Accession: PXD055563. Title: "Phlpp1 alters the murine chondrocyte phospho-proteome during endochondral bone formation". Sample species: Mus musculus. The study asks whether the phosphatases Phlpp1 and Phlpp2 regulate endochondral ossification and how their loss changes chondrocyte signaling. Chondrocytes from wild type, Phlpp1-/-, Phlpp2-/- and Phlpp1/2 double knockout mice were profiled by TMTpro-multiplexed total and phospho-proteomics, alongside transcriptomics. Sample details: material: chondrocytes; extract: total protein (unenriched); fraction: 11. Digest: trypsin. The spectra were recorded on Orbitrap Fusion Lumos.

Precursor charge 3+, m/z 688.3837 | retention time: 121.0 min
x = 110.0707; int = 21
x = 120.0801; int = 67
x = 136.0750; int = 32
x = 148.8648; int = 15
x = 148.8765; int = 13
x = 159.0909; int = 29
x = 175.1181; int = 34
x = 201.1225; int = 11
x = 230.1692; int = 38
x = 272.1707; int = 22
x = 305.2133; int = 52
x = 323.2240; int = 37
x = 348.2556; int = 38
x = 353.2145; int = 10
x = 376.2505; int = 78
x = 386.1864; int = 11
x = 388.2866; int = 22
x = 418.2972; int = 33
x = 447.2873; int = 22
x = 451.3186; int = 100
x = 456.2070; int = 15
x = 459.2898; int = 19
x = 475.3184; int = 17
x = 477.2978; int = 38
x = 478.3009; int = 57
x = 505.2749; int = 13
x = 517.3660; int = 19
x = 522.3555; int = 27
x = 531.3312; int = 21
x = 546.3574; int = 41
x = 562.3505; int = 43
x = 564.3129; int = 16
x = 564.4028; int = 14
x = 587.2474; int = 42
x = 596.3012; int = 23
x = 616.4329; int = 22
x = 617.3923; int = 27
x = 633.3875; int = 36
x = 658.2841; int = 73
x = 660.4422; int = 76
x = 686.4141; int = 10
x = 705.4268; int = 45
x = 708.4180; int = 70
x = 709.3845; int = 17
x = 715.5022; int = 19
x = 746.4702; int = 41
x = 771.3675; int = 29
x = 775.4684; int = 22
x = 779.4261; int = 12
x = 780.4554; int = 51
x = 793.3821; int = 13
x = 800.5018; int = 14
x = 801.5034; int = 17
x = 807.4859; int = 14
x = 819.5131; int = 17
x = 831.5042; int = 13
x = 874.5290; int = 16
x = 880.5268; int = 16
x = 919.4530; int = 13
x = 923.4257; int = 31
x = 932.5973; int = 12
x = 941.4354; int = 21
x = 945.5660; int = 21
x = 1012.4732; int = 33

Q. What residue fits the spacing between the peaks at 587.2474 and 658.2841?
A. Difference 71.0367, in line with alanine (A) (residue mass 71.0371).

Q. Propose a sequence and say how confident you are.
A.
1. [TMTpro]-C[Trioxidation]MALSTAILVGEAK[TMTpro]	90%

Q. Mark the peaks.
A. whole tag (305.21); y1+ (451.32); b1+ (456.21); y2+ (522.36); b2+ (587.25); y3-H2O+ (633.39); b3+ (658.28); y4+ (708.42); b4+ (771.37); y5+ (807.49); b6-H2O+ (941.44); b7-H2O+ (1012.47)

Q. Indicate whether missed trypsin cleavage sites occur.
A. No missed sites.

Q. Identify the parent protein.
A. Methylmalonate-semialdehyde/malonate-semialdehyde dehydrogenase [acylating], mitochondrial (Aldh6a1, Q9EQ20), residues 317 to 330.